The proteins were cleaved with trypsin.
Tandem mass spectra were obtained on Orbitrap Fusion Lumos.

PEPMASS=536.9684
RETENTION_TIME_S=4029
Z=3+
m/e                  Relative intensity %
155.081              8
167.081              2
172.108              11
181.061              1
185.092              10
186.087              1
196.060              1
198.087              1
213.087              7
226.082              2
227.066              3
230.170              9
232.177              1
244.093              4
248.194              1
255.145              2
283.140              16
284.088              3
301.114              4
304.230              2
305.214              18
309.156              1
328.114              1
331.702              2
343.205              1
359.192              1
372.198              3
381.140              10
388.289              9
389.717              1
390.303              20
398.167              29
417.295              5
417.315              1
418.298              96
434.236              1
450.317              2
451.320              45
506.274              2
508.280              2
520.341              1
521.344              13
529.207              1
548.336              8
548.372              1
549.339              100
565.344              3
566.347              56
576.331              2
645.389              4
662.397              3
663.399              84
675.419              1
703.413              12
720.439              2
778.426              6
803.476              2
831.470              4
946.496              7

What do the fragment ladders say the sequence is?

Neutral precursor mass: 1607.883 Da, from m/z 536.9684 at charge 3+.

The y ions, taken from the C-terminus, build up from water plus a proton (19.018):
y1 451.320: +432.302 = K(+304.21)
y2 566.347: +115.027 = D
y3 663.399: +97.052 = P
y4 778.426: +115.027 = D
Step from the final y ion to the whole peptide (MH+): 830.46 = an open gap

b series read N-terminus first; origin at a proton (1.007):
b1 418.298: +417.291 = L/I with the terminal +304.21
b2 549.339: +131.041 = M
b4 703.413: +154.074 = a gap that could be G + P
b5 831.470: +128.057 = Q
b6 946.496: +115.026 = D
Gap from the last b ion to MH+ - H2O: 644.38 = an open gap

Together the steps give (tmtpro)-LM<154.074>QDPDK(tmtpro), with each open stretch written as its mass. Mass does not tell L from I, so L stands for either.

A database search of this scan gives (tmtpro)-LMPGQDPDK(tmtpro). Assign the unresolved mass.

154.074 Da is PG, whose residues add up to 154.074.
Calculated mass 1607.884 Da; observed 1607.883 Da.

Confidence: 99%
Marked peaks: 155.08 (int PG) | 185.09 (int DP-CO) | 186.09 (int GQ) | 213.09 (int DP) | 244.09 (int QD) | 283.14 (int PGQ) | 301.11 (int GQD) | 305.21 (whole tag) | 328.11 (int DPD) | 389.72 (y4++) | 390.30 (a1+) | 398.17 (int PGQD) | 418.30 (b1+) | 451.32 (y1+) | 521.34 (a2+) | 548.34 (y2-H2O+) | 549.34 (b2+) | 566.35 (y2+) | 645.39 (y3-H2O+) | 663.40 (y3+) | 675.42 (a4+) | 703.41 (b4+) | 778.43 (y4+) | 803.48 (a5+) | 831.47 (b5+) | 946.50 (b6+)